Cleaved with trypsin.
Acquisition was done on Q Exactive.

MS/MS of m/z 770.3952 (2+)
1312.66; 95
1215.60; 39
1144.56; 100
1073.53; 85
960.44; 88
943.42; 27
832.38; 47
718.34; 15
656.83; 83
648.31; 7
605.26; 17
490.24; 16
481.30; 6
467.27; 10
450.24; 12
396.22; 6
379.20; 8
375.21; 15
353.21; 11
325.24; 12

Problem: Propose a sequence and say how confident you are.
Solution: LNPAAIQNIDDAER
Confidence in the match: confident

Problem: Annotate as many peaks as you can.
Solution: 1144.56 -> y(10); 1312.66 -> y(12); 960.44 -> y(8); 1073.53 -> y(9); 656.83 -> y(12) 2+; 832.38 -> y(7); 1215.60 -> y(11); 943.42 -> y(8)-NH3; 605.26 -> y(5); 718.34 -> y(6); 450.24 -> b(5)-NH3; 467.27 -> b(5); 379.20 -> b(4)-NH3; 648.31 -> y(12)-NH3 2+

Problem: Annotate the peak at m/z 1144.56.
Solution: The peak at m/z 1144.56 is assigned to y(10), which represents the last 10 residues (AIQNIDDAER), charge 1+.

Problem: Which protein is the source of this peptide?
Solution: Uncharacterized protein At3g06530 (At3g06530, Q9C8Z4), residues 1912 to 1925 (shared; other genes: 3).

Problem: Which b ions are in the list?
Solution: b5.